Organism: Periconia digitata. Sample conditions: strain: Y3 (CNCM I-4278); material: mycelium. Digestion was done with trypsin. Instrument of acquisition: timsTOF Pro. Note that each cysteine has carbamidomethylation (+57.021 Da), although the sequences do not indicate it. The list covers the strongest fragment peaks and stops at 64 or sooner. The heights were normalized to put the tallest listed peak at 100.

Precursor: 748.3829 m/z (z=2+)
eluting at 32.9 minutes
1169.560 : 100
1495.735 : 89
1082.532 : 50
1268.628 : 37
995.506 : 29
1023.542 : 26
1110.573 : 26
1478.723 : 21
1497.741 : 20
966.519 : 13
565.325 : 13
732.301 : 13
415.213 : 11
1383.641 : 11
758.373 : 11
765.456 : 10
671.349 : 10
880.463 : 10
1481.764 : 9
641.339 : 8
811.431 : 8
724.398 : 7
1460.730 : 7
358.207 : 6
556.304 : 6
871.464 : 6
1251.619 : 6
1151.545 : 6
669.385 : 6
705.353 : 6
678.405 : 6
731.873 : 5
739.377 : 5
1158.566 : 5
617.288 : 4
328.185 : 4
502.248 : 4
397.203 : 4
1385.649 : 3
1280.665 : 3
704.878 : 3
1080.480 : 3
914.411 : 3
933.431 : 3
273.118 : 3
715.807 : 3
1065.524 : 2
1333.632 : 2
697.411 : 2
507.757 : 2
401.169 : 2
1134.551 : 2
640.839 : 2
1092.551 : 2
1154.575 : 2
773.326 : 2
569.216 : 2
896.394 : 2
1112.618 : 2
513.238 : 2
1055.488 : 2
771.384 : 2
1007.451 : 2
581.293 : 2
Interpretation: SQGLSGPEAISLLSH, probability 90%
Formula: C64H106N18O23 | Monoisotopic mass: 1494.7678 Da | Error: -11.1 ppm | Intensity explained: 14% | Backbone bonds with an ion: 8 of 14 | From protein: UDP-glucose:glycoprotein glucosyltransferase (PDIGIT_LOCUS8399, A0A9W4UGJ6) | Measured neutral mass: 1494.751 Da | Order not shown by the fragments: P7-A9, S11-H15
Fragment matches:
mz,ion
273.118,b3
556.304,y5
640.839,y13²⁺
669.385,y6
704.878,y14²⁺
739.377,parent-H2O²⁺
966.519,y9
1023.542,y10
1092.551,y11-H2O
1110.573,y11
1280.665,y13